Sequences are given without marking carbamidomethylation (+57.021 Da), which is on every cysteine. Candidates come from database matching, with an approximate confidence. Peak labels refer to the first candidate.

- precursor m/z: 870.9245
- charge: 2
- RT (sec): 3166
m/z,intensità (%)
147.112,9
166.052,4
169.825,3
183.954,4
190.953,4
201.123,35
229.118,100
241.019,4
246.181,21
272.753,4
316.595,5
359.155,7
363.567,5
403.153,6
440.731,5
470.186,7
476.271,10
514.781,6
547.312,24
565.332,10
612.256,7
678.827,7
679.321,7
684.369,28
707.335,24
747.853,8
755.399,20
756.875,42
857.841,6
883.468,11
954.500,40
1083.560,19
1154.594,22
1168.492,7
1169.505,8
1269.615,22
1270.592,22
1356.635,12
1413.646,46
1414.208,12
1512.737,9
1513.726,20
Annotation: {"147.112": "y1+", "246.181": "y2+", "476.271": "y4+", "547.312": "y5+", "684.369": "y6+", "755.399": "y7+", "883.468": "y8+", "954.500": "y9+", "1083.560": "y10+", "1154.594": "y11+", "1269.615": "y12+", "1356.635": "y13+", "678.827": "y13++", "1413.646": "y14+", "707.335": "y14++", "1512.737": "y15+", "756.875": "y15++", "229.118": "b2+", "747.853": "y15-H2O++", "201.123": "a2+", "359.155": "int(VGSD)"}
Putative peptide: VEVGSDAEAQAHATEVK (confident)
Mods: none
Formula: C72H117N21O29
Monoisotopic mass: 1739.8326 Da
Share of listed intensity explained: 77%
Backbone bonds with an ion: 14 of 16
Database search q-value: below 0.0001
Source protein: carbonic anhydrase (B9G79_10310, A0A1Z3N931)
Organism: Bdellovibrio bacteriovorus
Neutral mass: 1739.834 Da

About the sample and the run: Experimental condition: organism: Bdellovibrio bacteriovorus; material: cells; extract: whole cell extract; method: Q Exactive, HCD, 120 min gradient. Protein digestion was performed with trypsin. Ions fragmented via HCD.